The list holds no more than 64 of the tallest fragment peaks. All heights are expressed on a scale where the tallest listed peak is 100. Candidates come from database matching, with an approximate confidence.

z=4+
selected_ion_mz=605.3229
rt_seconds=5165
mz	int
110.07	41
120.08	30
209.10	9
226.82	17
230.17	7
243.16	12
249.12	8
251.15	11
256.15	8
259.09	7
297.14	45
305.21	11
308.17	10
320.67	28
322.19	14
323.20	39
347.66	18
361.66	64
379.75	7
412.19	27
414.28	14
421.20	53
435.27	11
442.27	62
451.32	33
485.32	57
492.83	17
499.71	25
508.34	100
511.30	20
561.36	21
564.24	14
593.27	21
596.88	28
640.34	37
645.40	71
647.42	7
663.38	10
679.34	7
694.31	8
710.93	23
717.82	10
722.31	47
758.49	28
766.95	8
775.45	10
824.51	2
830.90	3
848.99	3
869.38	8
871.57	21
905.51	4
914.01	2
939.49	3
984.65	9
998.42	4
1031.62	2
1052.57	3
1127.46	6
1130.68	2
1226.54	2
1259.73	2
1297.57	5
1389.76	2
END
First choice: (tmtpro)-HC(triox)EFEEVAHLLIHGK(tmtpro)
Match probability: 90%
Molecular formula: C95[13C]14H170N24[15N]4O31S
Monoisotopic mass: 2417.2659 Da
Explained intensity: 73%
Cleavages seen: 14 of 14
Measured neutral mass: 2417.262 Da
Order not fixed by the main ion series: none
Marked peaks: y1+ = 451.32; y2+ = 508.34; y3+ = 645.40; y3++ = 323.20; y4+ = 758.49; y4++ = 379.75; y5+ = 871.57; y6+ = 984.65; y6++ = 492.83; y7++ = 561.36; y8++ = 596.88; y10++ = 710.93; y11++ = 775.45; y12++ = 848.99; b1+ = 442.27; b2+ = 593.27; b2++ = 297.14; b3+ = 722.31; b3++ = 361.66; b4+ = 869.38; b5+ = 998.42; b5++ = 499.71; b6+ = 1127.46; b6++ = 564.24; b7+ = 1226.54; b8+ = 1297.57; b9++ = 717.82; b11++ = 830.90; y11-NH3++ = 766.95; a1+ = 414.28; a3+ = 694.31; int(AH) = 209.10; int(HL) = 251.15; int(EE) = 259.09; int(VAH) = 308.17; int(AHL) = 322.19; int(AHLL) = 435.27; Imm-H = 110.07; Imm-F = 120.08; intact tag = 305.21

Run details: The protein sample was treated with trypsin for digestion. Tandem mass spectra were obtained on Orbitrap Fusion Lumos.